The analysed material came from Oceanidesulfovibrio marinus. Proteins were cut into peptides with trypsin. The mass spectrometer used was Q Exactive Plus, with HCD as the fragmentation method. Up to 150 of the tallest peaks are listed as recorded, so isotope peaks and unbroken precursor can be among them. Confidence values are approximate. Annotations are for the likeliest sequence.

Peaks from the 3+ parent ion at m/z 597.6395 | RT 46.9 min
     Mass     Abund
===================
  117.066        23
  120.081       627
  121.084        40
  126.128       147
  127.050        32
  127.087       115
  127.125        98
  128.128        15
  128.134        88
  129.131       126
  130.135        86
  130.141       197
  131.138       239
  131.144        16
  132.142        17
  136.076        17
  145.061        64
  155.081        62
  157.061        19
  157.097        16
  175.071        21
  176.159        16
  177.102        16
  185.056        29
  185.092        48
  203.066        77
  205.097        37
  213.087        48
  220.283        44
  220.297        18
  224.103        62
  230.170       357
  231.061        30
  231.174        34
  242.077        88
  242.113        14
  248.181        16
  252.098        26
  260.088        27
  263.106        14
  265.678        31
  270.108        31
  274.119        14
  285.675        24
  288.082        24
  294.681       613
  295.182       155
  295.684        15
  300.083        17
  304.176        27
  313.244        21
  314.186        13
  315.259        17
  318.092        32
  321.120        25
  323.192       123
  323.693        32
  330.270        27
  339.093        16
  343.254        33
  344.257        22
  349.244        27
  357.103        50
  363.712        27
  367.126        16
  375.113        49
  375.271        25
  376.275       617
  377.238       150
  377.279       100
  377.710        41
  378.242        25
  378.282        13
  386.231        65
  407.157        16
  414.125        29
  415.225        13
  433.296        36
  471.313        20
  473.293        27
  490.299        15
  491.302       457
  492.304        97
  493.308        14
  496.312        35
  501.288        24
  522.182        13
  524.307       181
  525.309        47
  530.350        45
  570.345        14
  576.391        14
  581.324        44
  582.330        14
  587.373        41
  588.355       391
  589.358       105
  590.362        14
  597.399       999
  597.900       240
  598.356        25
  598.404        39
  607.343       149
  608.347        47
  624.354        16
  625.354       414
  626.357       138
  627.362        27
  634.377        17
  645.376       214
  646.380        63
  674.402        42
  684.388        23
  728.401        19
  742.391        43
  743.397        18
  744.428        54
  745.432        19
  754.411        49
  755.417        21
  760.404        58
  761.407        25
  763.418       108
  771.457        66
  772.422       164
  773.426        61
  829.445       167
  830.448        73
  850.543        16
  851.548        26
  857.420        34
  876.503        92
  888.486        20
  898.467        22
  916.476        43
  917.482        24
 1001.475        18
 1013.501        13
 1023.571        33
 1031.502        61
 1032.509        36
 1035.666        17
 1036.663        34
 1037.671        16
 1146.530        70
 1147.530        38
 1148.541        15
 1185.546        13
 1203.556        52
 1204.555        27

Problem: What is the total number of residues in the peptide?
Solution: 12 residues.

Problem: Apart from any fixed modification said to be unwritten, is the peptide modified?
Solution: Yes. On the peptide: a TMT 6/10/11-plex tag on the N-terminus and a TMT 6/10/11-plex tag on K12.

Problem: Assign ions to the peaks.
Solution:
117.07,int GS-CO
120.08,imm. F
121.08,imm. F isotope
126.13,reporter ion
127.05,int GS-H2O
127.09,int GP-CO
127.13,reporter ion
128.13,reporter ion
128.13,reporter ion
129.13,reporter ion
130.14,reporter ion
130.14,reporter ion
131.14,reporter ion
131.14,reporter ion
132.14,reporter ion isotope
145.06,int GS
155.08,int GP
175.07,int SD-CO
177.10,int FG-CO
185.06,int SD-H2O
185.09,int PD-CO
203.07,int SD
205.10,int FG
213.09,int PD
230.17,tag ion
231.06,int DD
231.17,tag ion isotope
242.08,int GSD-H2O
260.09,int GSD
270.11,int DGP
285.68,y3-H2O++
288.08,int DDG
294.68,y3++
295.18,y3++ isotope
295.68,y3++ 2nd isotope
300.08,int SDD-H2O
314.19,y4-H2O++
318.09,int SDD
323.19,y4++
323.69,y4++ isotope
349.24,a1
375.11,int GSDD
376.28,y1
377.24,b1
377.28,y1 isotope
378.24,b1 isotope
378.28,y1 2nd isotope
407.16,int FGSD
473.29,y2-H2O
491.30,y2
492.30,y2 isotope
493.31,y2 2nd isotope
496.31,a2
524.31,b2
525.31,b2 isotope
570.35,y3-H2O
588.36,y3
589.36,y3 isotope
590.36,y3 2nd isotope
607.34,b3-H2O
608.35,b3-H2O isotope
625.35,b3
626.36,b3 isotope
627.36,y4-H2O
645.38,y4
646.38,y4 isotope
742.39,y5-H2O
743.40,y5-H2O isotope
744.43,a4
745.43,a4 isotope
754.41,b4-H2O
755.42,b4-H2O isotope
760.40,y5
761.41,y5 isotope
772.42,b4
773.43,b4 isotope
829.45,b5
830.45,b5 isotope
857.42,y6-H2O
888.49,a6
898.47,b6-H2O
916.48,b6
917.48,b6 isotope
1001.48,y8-H2O
1013.50,b7-H2O
1031.50,b7
1032.51,b7 isotope
1146.53,b8
1147.53,b8 isotope
1148.54,b8 2nd isotope
1185.55,b9-H2O
1203.56,b9
1204.56,b9 isotope

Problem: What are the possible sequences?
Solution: (tmt)-FFTFGSDDGPDK(tmt)
How sure: 0.99